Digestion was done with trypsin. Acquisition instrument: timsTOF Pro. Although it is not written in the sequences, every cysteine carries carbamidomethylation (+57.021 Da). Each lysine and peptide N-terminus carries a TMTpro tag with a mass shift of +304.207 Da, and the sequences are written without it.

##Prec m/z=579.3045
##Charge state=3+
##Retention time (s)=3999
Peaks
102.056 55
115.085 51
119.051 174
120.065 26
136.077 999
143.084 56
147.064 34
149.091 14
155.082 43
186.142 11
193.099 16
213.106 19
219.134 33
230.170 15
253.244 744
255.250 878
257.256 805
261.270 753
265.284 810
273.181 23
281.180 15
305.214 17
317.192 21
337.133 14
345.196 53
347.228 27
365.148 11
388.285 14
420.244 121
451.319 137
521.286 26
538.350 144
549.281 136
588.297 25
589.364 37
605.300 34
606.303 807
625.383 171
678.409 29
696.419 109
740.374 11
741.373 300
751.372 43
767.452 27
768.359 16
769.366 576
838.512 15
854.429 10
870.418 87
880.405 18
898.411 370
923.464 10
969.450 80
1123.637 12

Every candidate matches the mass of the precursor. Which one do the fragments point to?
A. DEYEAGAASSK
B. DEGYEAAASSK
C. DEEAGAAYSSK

Candidate B: DEGYEAAASSK. The counts of b and y ions that match are 8 for A, 11 for B and 5 for C.

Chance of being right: 99%
Fragment ions:
451.32: y1+ +K
538.35: y2+ +S
625.38: y3+ +S
696.42: y4+ +A
767.45: y5+ +A
420.24: b1+ +D
549.28: b2+ +E
606.30: b3+ +G
769.37: b4+ +Y
898.41: b5+ +E
969.45: b6+ +A
678.41: y4-H2O+
588.30: b3-H2O+
880.41: b5-H2O+
521.29: a2+
741.37: a4+
870.42: a5+
102.06: imm. E
136.08: imm. Y
305.21: whole tag